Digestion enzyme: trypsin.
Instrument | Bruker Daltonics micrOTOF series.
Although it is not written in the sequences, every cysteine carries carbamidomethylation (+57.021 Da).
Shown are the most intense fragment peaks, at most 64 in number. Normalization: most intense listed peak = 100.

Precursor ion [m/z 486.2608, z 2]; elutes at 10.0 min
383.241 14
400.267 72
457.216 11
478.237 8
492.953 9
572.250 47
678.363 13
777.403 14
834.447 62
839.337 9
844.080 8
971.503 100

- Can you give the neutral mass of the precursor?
  In daltons, 970.507, from (m/z − 1.00728) × 2.

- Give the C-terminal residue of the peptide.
  R, arginine.

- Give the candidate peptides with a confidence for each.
  HGVYDPKR (0.99)

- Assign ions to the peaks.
  383.241 y3-NH3; 400.267 y3; 457.216 b4; 572.250 b5; 678.363 y5; 834.447 y7; 971.503 precursor

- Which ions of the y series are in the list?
  y3, y5 and y7.

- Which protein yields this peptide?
  Malate dehydrogenase (Poli38472_013216, A0A8K1C2P2, Pythium oligandrum), residues 154 to 161; number of other genes with the same peptide: 1.